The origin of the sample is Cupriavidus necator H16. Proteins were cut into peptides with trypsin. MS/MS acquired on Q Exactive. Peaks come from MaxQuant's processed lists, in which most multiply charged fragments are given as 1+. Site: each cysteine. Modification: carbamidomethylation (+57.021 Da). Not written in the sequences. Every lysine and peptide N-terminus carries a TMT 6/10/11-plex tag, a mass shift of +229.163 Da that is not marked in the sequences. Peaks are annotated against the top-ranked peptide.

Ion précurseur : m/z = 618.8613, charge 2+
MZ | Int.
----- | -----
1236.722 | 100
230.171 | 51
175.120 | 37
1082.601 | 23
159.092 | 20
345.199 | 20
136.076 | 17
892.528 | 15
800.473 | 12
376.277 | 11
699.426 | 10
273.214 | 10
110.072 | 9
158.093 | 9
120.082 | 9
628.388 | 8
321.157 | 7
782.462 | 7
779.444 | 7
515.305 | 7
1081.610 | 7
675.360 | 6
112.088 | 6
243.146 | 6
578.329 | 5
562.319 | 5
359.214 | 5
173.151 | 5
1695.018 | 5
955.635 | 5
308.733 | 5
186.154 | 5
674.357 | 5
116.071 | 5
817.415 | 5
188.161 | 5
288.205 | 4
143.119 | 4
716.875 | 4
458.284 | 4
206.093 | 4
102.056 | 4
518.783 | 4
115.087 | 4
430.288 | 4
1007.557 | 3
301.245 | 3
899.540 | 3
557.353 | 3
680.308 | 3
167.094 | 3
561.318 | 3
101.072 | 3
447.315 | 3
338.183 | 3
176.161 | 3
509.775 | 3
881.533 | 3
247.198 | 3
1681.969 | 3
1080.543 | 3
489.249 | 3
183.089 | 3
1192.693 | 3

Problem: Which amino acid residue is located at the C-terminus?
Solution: Residue: arginine (R).

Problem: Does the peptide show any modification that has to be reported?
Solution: No, none to report.

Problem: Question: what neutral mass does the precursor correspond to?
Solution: 1235.708 Da, calculated as (m/z − 1.00728) × 2.

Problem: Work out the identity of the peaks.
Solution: immonium R-17 at 112.088, immonium Y at 136.076, y1-17 at 158.093, y1 at 175.120, whole tag at 230.171, y2-17 at 321.157, y2 at 338.183, b1 at 345.199, a2 at 430.288, b2 at 458.284, b3 at 515.305, b4 at 628.388, b5 at 699.426, y7 at 779.444, b6-18 at 782.462, b6 at 800.473, b7-18 at 881.533, y8 at 892.528, b7 at 899.540, parent at 1236.722

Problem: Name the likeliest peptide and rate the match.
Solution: DIGLATVYR
P(correct): 99%

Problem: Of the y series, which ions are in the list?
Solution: y1, y2, y7 and y8.

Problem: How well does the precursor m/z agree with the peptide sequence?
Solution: Theory gives m/z 618.8611; the error is then +0.3 ppm.

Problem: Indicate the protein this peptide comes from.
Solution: Ferric uptake regulation protein (fur, Q0K703), residues 48 to 56.